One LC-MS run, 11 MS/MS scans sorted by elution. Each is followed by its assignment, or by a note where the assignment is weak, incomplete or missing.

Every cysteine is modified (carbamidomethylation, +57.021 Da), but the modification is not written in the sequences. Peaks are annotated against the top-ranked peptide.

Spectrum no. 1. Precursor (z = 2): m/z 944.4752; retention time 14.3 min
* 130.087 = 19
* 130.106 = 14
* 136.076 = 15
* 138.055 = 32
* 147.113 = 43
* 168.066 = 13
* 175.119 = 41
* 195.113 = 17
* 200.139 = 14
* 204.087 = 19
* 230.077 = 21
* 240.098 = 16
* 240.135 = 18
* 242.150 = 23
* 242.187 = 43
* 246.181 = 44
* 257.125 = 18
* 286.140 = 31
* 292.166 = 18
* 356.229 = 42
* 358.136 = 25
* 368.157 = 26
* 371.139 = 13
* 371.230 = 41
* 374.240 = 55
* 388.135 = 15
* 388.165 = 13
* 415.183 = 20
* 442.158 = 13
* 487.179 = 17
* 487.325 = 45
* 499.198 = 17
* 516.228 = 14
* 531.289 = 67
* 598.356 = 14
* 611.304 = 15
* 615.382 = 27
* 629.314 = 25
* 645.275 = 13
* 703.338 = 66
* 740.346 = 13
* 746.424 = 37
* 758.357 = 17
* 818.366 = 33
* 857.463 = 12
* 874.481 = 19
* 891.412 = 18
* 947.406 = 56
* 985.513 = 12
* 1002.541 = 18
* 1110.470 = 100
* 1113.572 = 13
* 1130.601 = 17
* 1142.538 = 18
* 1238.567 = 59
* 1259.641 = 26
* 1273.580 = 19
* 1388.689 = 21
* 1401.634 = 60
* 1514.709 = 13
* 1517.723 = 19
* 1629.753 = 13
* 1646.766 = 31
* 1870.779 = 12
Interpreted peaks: 147.113 y1 +K | 246.181 y2 +V | 374.240 y3 +Q | 487.325 y4 +I | 615.382 y5 +Q | 746.424 y6 +M | 874.481 y7 +Q | 1002.541 y8 +Q | 1130.601 y9 +Q | 1259.641 y10 +E | 1388.689 y11 +E | 1517.723 y12 +E | 1646.766 y13 +E | 242.187 b2 +IK | 371.230 b3 +E | 629.314 b5 +EE | 758.357 b6 +E | 1142.538 b9 +QQQ | 1273.580 b10 +M | 1401.634 b11 +Q | 1514.709 b12 +I | 130.087 y1-17 | 356.229 y3-18 | 598.356 y5-17 | 857.463 y7-17 | 985.513 y8-17 | 1113.572 y9-17 | 1629.753 y13-17 | 611.304 b5-18 | 740.346 b6-18 | 242.150 int(QI) | 257.125 int(QQ) | 388.135 int(EEE) | 388.165 int(QQM) | 516.228 int(KEEE)
Hits:
1. IKEEEEQQQMQIQVK | very strong
Share of listed intensity explained: 51% | Bond coverage: 13 of 14

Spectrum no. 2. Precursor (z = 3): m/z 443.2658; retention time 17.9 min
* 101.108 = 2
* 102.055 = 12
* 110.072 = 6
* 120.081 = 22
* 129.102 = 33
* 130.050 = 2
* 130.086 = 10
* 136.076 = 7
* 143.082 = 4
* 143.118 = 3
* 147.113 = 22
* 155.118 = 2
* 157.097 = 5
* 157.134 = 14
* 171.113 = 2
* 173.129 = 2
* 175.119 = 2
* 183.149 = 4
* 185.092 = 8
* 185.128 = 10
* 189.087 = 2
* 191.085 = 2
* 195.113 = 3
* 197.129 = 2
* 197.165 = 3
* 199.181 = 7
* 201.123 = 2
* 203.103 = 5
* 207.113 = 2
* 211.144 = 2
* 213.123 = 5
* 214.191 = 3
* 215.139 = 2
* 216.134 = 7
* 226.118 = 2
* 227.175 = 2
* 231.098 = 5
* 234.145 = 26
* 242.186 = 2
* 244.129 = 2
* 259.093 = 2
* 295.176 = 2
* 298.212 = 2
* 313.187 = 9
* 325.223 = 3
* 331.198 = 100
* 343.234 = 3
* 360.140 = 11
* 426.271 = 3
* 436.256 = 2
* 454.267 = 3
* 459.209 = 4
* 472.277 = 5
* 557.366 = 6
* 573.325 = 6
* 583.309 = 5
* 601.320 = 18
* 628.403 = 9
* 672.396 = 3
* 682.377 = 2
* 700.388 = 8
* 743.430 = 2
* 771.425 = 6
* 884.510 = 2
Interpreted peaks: 147.113 y1 +K | 234.145 y2 +S | 331.198 y3 +P | 557.366 y5 +II | 628.403 y6 +A | 242.186 b2 +KI | 343.234 b3 +T | 472.277 b4 +E | 601.320 b5 +E | 700.388 b6 +V | 771.425 b7 +A | 884.510 b8 +I | 129.102 y1-18 | 130.086 y1-17 | 216.134 y2-18 | 313.187 y3-18 | 157.097 y3-18^2 | 426.271 y4-18 | 325.223 b3-18 | 454.267 b4-18 | 583.309 b5-18 | 682.377 b6-18 | 101.108 a1 | 214.191 a2 | 573.325 a5 | 672.396 a6 | 743.430 a7 | 143.118 int(VA-28) | 157.134 int(AI-28) | 171.113 int(VA) | 183.149 int(IP-28) | 185.092 int(PS) | 185.128 int(AI) | 197.129 int(IT-18) | 199.181 int(II-28) | 203.103 int(TE-28) | 211.144 int(IP) | 215.139 int(IT) | 227.175 int(II) | 231.098 int(TE) | 259.093 int(EE) | 298.212 int(AII) | 360.140 int(TEE) | 459.209 int(TEEV) | 102.055 Imm-E
Hits:
1. KITEEVAIIPSK | very strong
Share of listed intensity explained: 84% | Bond coverage: 10 of 11

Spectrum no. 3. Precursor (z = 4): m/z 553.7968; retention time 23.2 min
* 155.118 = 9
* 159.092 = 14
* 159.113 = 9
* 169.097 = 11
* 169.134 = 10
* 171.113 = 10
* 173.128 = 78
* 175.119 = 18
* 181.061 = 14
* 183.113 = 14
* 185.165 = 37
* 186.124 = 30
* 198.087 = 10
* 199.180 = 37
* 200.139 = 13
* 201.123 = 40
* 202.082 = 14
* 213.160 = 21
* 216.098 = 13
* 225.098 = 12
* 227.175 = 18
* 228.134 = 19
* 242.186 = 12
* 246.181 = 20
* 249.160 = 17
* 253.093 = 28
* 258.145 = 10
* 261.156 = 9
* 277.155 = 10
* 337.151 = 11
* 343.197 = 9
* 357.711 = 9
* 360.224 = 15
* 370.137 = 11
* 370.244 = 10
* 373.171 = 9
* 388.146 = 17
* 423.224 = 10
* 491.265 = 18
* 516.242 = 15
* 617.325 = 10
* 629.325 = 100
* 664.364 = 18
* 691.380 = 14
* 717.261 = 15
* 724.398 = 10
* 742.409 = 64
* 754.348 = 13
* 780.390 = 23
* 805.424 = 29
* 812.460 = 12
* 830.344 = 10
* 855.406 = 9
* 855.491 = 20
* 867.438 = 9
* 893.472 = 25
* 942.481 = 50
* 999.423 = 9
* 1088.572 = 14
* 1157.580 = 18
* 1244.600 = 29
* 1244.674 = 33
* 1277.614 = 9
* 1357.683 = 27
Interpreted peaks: 246.181 y2 +VK | 360.224 y3 +N | 491.265 y4 +M | 691.380 y6 +SL | 805.424 y7 +N | 942.481 y8 +H | 1157.580 y10 +SQ | 1244.600 y11 +S | 1357.683 y12 +L | 242.186 b2 +IK | 370.244 b3 +Q | 629.325 b6 +SGD | 742.409 b7 +I | 855.491 b8 +L | 343.197 y3-17 | 724.398 b7-18 | 373.171 int(SGDI) | 388.146 int(QSGD)
Hits:
1. IKQSGDILLSSQHNSLMNVK | very strong
Share of listed intensity explained: 37% | Bond coverage: 13 of 19

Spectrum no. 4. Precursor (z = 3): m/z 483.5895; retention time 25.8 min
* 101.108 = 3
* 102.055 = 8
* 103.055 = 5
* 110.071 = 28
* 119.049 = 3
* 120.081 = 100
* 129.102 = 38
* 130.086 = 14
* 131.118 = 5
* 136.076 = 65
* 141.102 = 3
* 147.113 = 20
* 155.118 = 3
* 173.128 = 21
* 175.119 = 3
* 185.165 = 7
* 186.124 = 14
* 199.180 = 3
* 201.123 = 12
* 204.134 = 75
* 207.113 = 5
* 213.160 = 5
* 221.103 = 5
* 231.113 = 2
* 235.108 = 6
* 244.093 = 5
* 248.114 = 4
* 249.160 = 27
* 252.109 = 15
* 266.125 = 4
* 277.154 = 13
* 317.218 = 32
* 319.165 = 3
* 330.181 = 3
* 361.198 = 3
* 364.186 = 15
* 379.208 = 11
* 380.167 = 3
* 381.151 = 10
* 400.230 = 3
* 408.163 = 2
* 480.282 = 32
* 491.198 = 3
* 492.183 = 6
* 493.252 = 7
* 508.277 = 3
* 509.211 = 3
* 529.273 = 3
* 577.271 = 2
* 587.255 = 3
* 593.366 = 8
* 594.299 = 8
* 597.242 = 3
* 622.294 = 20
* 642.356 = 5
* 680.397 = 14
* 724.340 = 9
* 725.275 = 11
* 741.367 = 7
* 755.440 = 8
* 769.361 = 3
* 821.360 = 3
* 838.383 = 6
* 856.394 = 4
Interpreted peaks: 147.113 y1 +K | 204.134 y2 +G | 317.218 y3 +I | 480.282 y4 +Y | 593.366 y5 +I | 680.397 y6 +S | 379.208 b3 +LQH | 493.252 b4 +N | 622.294 b5 +E | 769.361 b6 +F | 856.394 b7 +S | 129.102 y1-18 | 130.086 y1-17 | 186.124 y2-18 | 361.198 b3-18 | 838.383 b7-18 | 594.299 a5 | 741.367 a6 | 173.128 int(SI-28) | 201.123 int(SI) | 207.113 int(FS-28) | 235.108 int(FS) | 244.093 int(NE) | 249.160 int(IY-28) | 252.109 int(HN) | 266.125 int(QH) | 277.154 int(IY) | 364.186 int(SIY) | 380.167 int(QHN) | 381.151 int(HNE) | 509.211 int(QHNE) | 101.108 Imm-K | 102.055 Imm-E | 110.071 Imm-H | 120.081 Imm-F | 136.076 Imm-Y
Hits:
1. LQHNEFSIYIGK | very strong
Share of listed intensity explained: 85% | Bond coverage: 9 of 11

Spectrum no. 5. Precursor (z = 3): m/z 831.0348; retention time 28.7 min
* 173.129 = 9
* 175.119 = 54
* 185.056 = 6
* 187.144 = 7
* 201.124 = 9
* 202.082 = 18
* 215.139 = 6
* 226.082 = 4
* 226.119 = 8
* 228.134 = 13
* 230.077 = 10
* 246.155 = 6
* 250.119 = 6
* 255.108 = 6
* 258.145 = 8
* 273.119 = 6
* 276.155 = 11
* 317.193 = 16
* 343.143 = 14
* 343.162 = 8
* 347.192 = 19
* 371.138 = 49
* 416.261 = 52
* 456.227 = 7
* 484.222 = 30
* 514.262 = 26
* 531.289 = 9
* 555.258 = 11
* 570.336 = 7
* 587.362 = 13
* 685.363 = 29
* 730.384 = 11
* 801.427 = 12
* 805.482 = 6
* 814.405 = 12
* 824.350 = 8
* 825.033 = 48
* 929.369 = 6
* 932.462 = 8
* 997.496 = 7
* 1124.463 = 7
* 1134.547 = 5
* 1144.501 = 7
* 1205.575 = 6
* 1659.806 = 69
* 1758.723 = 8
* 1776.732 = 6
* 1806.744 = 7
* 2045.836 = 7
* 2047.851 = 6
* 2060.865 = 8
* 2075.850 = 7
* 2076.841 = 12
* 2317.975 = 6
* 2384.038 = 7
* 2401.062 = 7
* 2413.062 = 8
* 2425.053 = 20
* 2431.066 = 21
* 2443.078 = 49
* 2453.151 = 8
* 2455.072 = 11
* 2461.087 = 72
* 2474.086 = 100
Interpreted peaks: -
Hits: unidentified

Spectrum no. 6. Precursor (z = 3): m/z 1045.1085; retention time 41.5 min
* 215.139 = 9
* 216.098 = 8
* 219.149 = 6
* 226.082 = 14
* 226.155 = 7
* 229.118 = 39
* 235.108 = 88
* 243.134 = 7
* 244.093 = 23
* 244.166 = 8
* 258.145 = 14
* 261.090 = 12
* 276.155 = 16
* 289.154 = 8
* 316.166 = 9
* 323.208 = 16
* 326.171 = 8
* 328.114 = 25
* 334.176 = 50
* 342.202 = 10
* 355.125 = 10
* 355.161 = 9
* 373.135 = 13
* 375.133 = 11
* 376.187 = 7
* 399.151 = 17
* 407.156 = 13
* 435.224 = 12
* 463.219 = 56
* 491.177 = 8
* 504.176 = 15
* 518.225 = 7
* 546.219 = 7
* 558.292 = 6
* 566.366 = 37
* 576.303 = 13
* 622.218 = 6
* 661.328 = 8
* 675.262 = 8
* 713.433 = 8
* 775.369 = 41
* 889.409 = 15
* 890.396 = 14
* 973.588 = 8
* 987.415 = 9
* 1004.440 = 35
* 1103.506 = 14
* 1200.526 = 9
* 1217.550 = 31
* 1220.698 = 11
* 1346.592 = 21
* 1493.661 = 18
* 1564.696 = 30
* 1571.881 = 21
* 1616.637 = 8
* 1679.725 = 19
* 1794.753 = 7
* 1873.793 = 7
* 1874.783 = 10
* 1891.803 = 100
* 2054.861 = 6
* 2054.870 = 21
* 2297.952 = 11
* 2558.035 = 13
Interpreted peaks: 276.155 y2 +EK | 661.328 y5 +NRD | 775.369 y6 +N | 890.396 y7 +D | 1004.440 y8 +N | 1103.506 y9 +V | 1217.550 y10 +N | 1346.592 y11 +E | 1493.661 y12 +F | 1564.696 y13 +A | 1679.725 y14 +D | 1794.753 y15 +D | 1891.803 y16 +P | 2054.870 y17 +Y | 2297.952 y19 +NE | 2558.035 y21 +ME | 235.108 b2 +SF | 334.176 b3 +V | 463.219 b4 +E | 576.303 b5 +I | 258.145 y2-18 | 987.415 y8-17 | 1200.526 y10-17 | 1873.793 y16-18 | 1874.783 y16-17 | 316.166 b3-18 | 558.292 b5-18 | 435.224 a4 | 215.139 int(EI-28) | 216.098 int(EN-28) | 226.082 int(EN-18) | 229.118 int(VE) | 243.134 int(EI) | 244.093 int(EN) | 261.090 int(ME) | 328.114 int(PDD) | 342.202 int(VEI) | 355.125 int(ENE-18) | 373.135 int(ENE) | 375.133 int(MEN) | 376.187 int(FVE) | 399.151 int(PDDA) | 407.156 int(NEY) | 491.177 int(YPDD) | 504.176 int(MENE) | 546.219 int(PDDAF) | 675.262 int(PDDAFE)
Hits:
1. SFVEIMENEYPDDAFENVNDNNRDEK | strong
Share of listed intensity explained: 83% | Bond coverage: 19 of 25

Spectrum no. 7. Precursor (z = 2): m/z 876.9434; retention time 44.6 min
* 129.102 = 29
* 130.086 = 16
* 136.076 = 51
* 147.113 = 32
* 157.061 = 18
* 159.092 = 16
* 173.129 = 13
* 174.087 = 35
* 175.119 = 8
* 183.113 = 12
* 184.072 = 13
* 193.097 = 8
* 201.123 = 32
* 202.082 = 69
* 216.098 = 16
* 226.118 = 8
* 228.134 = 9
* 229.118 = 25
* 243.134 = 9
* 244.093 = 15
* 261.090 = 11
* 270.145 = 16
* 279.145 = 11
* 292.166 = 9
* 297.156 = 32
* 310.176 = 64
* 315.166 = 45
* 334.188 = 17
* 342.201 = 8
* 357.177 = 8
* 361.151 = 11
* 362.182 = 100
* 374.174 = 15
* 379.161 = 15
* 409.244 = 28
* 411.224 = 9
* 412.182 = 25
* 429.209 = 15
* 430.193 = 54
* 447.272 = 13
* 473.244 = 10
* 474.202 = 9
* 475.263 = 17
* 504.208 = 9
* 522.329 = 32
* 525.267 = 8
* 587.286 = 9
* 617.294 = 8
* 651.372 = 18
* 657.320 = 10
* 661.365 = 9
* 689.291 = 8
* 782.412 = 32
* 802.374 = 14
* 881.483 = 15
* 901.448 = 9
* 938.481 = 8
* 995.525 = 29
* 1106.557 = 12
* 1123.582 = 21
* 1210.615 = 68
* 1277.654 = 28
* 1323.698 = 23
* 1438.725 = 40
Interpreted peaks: 147.113 y1 +K | 310.176 y2 +Y | 409.244 y3 +V | 522.329 y4 +L | 651.372 y5 +E | 782.412 y6 +M | 881.483 y7 +V | 995.525 y8 +N | 1123.582 y9 +Q | 1210.615 y10 +S | 1323.698 y11 +L | 1438.725 y12 +D | 202.082 b2 +NS | 315.166 b3 +L | 430.193 b4 +D | 129.102 y1-18 | 130.086 y1-17 | 292.166 y2-18 | 1106.557 y9-17 | 184.072 b2-18 | 297.156 b3-18 | 412.182 b4-18 | 525.267 b5-18 | 174.087 a2 | 173.129 int(SL-28) | 183.113 int(SL-18) | 201.123 int(SL) | 216.098 int(SQ) | 229.118 int(LD) | 243.134 int(EL) | 261.090 int(ME) | 342.201 int(LDL) | 374.174 int(MEL) | 429.209 int(SQNV) | 473.244 int(VMEL) | 474.202 int(NVME) | 136.076 Imm-Y
Hits:
1. NSLDLSQNVMELVYK | very strong
Share of listed intensity explained: 70% | Bond coverage: 13 of 14

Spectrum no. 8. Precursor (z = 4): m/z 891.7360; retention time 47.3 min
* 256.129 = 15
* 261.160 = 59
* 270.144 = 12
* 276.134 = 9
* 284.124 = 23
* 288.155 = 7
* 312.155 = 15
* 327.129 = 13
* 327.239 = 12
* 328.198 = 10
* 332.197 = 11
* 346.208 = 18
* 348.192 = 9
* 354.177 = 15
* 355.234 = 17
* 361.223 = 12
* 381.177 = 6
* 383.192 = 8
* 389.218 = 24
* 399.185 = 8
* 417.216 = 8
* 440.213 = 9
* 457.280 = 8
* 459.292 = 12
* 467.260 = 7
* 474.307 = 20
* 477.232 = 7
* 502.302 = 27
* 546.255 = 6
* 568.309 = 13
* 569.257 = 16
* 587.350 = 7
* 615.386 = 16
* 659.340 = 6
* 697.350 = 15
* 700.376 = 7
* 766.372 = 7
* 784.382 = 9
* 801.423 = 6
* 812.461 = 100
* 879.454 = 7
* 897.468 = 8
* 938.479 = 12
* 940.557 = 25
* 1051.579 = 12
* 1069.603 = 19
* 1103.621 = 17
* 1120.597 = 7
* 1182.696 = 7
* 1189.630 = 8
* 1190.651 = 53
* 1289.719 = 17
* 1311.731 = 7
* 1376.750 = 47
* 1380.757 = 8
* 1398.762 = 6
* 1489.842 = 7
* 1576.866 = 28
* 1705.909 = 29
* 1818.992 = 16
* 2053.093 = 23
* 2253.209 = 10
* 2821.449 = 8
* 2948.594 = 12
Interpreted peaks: 346.208 y3 +QAK | 459.292 y4 +I | 587.350 y5 +Q | 812.461 y7 +PQ | 940.557 y8 +K | 1103.621 y9 +Y | 1190.651 y10 +S | 1289.719 y11 +V | 1376.750 y12 +S | 1489.842 y13 +L | 1576.866 y14 +S | 1705.909 y15 +E | 1818.992 y16 +L | 2053.093 y18 +SF | 2253.209 y20 +SL | 2821.449 y25 | 261.160 b2 +LF | 332.197 b3 +A | 389.218 b4 +G | 502.302 b5 +L | 615.386 b6 +I | 1069.603 b10 | 1182.696 b11 +L | 1311.731 b12 +E | 1398.762 b13 +S | 328.198 y3-18 | 1380.757 b13-18 | 361.223 a4 | 474.307 a5 | 270.144 int(SLS-18) | 276.134 int(FAG) | 288.155 int(SLS) | 327.129 int(PDN) | 348.192 int(LSF) | 354.177 int(PQQ) | 355.234 int(AGLI) | 440.213 int(PDNL) | 467.260 int(PQQI) | 477.232 int(SFLE) | 569.257 int(PDNLE)
Hits:
1. LFAGLIKPDNLESLSFLESLSVSYKPQQIQAK | very strong
Share of listed intensity explained: 76% | Bond coverage: 24 of 31

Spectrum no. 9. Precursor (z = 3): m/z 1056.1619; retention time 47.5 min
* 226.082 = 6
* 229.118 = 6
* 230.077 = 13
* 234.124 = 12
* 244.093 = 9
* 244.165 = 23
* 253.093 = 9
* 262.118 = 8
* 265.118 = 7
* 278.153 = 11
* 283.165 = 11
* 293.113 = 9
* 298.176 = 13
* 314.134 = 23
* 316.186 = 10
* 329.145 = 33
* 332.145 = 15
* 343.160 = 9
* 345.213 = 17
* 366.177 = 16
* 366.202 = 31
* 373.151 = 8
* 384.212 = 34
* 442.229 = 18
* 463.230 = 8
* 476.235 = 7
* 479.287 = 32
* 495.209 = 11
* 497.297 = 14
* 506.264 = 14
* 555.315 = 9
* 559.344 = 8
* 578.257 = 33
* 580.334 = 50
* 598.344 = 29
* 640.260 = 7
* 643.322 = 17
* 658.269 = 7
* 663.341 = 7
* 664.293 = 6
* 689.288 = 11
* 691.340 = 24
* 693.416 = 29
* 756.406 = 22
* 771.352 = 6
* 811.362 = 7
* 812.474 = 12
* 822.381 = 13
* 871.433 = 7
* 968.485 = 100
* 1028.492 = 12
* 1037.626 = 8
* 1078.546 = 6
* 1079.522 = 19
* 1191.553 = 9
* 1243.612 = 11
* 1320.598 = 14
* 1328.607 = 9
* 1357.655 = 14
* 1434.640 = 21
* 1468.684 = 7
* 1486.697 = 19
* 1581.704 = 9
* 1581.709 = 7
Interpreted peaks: 278.153 y2 +MK | 506.264 y4 +DI | 643.322 y5 +H | 756.406 y6 +L | 871.433 y7 +D | 968.485 y8 +P | 1243.612 y10 +FQ | 1357.655 y11 +N | 1486.697 y12 +E | 332.145 b3 +TTE | 495.209 b4 +Y | 658.269 b5 +Y | 771.352 b6 +L | 1028.492 b8 +KE | 1191.553 b9 +Y | 1320.598 b10 +E | 1434.640 b11 +N | 1581.709 b12 +F | 476.235 y8-17^2 | 1079.522 y9-17 | 1468.684 y12-18 | 314.134 b3-18 | 640.260 b5-18 | 343.160 int(VEN) | 366.177 int(DLH) | 463.230 int(PDLH) | 578.257 int(PDLHD) | 691.340 int(PDLHDI)
Hits:
1. TTEYYLKEYENFVENFQPDLHDIMK | very strong
Share of listed intensity explained: 47% | Bond coverage: 18 of 24
Probably mixed in: NDVLILLSFNNNYLAEEK, charge 2, m/z 1055.05; its peaks: 230.077 b2 | 329.145 b3 | 442.229 b4 | 555.315 b5 | 1328.607 y11

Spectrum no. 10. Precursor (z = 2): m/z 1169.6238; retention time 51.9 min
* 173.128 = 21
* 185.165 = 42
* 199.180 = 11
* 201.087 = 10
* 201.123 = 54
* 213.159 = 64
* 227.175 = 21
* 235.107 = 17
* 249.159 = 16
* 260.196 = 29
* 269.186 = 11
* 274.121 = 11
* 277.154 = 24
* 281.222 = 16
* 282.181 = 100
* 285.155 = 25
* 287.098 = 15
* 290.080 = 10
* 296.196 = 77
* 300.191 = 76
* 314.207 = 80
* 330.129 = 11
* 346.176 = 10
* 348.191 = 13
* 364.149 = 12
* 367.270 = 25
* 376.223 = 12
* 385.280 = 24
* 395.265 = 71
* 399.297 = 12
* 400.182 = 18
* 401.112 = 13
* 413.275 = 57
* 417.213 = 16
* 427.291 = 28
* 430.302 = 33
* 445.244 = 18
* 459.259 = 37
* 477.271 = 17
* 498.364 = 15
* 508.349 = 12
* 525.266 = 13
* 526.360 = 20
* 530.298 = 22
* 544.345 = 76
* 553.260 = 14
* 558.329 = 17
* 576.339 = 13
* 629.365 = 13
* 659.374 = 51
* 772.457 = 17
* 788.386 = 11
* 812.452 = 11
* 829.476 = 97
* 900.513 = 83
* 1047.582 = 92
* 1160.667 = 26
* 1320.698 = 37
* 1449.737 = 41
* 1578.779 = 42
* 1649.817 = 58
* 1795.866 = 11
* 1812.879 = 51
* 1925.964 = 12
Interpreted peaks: 260.196 y2 +IK | 430.302 y4 +GL | 544.345 y5 +N | 659.374 y6 +D | 772.457 y7 +L | 829.476 y8 +G | 900.513 y9 +A | 1047.582 y10 +F | 1160.667 y11 +I | 1320.698 y12 +C | 1449.737 y13 +E | 1578.779 y14 +E | 1649.817 y15 +A | 1812.879 y16 +Y | 1925.964 y17 +L | 213.159 b2 +VL | 300.191 b3 +S | 413.275 b4 +L | 526.360 b5 +L | 812.452 y8-17 | 1795.866 y16-17 | 282.181 b3-18 | 395.265 b4-18 | 508.349 b5-18 | 185.165 a2 | 385.280 a4 | 498.364 a5 | 173.128 int(LS-28) | 199.180 int(LL-28) | 201.087 int(AE) | 201.123 int(LS) | 227.175 int(LL) | 235.107 int(YA) | 249.159 int(LY-28) | 274.121 int(CI) | 277.154 int(LY) | 285.155 int(NGL) | 287.098 int(DNG) | 290.080 int(EC) | 296.196 int(LSL-18) | 314.207 int(LSL) | 330.129 int(AEE) | 348.191 int(LYA) | 364.149 int(YAE) | 400.182 int(GLDN) | 427.291 int(LSLL) | 477.271 int(SLLY)
Hits:
1. VLSLLYAEECIFAGLDNGLIK | very strong
Share of listed intensity explained: 86% | Bond coverage: 17 of 20

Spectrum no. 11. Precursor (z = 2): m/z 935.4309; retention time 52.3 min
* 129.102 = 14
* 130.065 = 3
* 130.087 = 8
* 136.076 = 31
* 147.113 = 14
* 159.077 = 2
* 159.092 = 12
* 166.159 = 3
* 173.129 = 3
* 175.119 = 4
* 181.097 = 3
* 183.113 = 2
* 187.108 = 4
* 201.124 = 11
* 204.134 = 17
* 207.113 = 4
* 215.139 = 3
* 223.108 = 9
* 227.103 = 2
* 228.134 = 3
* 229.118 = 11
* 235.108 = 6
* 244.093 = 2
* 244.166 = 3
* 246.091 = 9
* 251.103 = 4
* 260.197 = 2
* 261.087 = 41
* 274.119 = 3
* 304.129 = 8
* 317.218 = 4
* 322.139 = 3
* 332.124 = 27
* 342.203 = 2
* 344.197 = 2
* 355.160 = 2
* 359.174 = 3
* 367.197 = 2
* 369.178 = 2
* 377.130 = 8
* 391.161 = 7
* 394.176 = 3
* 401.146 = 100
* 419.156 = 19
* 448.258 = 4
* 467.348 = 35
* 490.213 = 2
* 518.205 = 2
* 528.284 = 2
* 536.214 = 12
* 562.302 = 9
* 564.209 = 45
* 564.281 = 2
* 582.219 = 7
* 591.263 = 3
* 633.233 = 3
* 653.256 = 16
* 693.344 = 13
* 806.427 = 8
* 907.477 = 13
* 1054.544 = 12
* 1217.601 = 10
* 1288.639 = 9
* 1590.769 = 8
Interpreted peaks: -
Hits: no peptide assigned

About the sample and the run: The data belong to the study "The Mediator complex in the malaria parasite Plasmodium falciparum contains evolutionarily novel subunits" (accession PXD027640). The specimen is from Plasmodium falciparum 3D7. Co-immunoprecipitation of HA-tagged PfMed31 from P. falciparum 3D7 parasites; bound proteins analysed by LC-MS/MS on a Q Exactive. Conditions of this sample: strain: 3D7; genotype: PfMed31 HA-tagged; treatment: bait: PfMed31-HA. Digestion of the proteins employed trypsin. For these measurements the instrument was Q Exactive.